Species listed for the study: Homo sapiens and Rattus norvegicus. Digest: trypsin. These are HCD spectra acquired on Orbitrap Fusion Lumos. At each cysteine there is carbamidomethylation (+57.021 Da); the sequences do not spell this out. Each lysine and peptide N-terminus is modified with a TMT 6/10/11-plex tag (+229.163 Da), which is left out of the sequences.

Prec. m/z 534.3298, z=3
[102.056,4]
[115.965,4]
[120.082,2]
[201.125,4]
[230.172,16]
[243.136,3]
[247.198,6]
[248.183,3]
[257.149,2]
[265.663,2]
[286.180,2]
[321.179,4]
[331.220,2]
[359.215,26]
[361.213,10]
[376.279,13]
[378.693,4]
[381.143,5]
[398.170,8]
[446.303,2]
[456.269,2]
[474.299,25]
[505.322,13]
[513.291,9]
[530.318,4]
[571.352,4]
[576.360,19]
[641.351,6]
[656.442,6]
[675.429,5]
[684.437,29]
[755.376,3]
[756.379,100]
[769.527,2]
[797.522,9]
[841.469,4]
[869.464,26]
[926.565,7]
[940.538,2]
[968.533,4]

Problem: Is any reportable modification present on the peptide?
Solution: Modifications to report: none.

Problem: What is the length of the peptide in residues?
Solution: Peptide length = 10 residues.

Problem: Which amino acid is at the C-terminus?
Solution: Lysine, K.

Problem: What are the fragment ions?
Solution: y1 +K (376.279), y2 +E (505.322), y3 +A (576.360), y4 +V (675.429), b1 +M (361.213), b2 +L (474.299), b3 +P (571.352), b4 +L (684.437), b5 +L (797.522), b6 +E (926.565), a2 (446.303), a4 (656.442), a5 (769.527), imm E (102.056), cleaved tag (230.172)

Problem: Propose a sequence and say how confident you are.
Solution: {"MLPLLEVAEK": 0.99}